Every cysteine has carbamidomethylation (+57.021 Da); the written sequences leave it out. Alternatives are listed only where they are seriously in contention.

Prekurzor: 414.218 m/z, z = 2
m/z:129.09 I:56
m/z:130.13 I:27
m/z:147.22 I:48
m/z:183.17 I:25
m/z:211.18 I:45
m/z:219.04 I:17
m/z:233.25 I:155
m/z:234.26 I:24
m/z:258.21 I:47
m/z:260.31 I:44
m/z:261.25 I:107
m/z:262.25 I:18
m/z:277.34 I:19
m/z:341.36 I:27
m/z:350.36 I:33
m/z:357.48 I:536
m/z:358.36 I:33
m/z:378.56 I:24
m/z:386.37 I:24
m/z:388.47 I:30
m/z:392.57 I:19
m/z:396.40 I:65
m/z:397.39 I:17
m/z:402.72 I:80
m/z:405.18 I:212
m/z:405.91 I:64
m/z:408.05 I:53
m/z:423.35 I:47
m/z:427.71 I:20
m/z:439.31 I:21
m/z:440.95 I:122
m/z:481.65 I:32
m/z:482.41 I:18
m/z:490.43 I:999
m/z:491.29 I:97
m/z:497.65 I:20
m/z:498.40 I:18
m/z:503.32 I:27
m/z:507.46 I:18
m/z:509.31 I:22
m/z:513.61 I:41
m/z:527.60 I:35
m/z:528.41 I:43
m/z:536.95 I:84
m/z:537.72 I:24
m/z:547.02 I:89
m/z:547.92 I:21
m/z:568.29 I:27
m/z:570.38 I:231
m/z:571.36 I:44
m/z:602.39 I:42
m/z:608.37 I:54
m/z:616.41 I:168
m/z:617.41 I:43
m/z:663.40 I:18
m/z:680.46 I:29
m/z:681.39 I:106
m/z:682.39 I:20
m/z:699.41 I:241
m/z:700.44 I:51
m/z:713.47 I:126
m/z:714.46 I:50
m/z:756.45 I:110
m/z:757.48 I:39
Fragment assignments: {"147.22": "y1 +K", "260.31": "y2 +L", "423.35": "y3 +Y", "570.38": "y4 +F", "699.41": "y5 +E", "756.45": "y6 +G", "129.09": "b2 +AG", "258.21": "b3 +E", "405.18": "b4 +F", "568.29": "b5 +Y", "681.39": "b6 +L", "663.40": "b6-18", "571.36": "y4 iso1", "700.44": "y5 iso1", "757.48": "y6 iso1"}
Likeliest peptide: AGEFYLK
Match probability: 0.99
Molecular formula: C40H58N8O11
Theoretical neutral mass: 826.4225 Da
Share of listed intensity explained: 26%
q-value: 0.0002
Measured neutral mass: 826.421 Da
Stretches of unproven order: none

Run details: Sample source (organism): Magallana gigas. Sample details: material: gill mitochondria; extract: phosphoprotein-enriched mitochondrial proteins. Protease used: trypsin. Expect fragment mass errors of up to 0.5 m/z.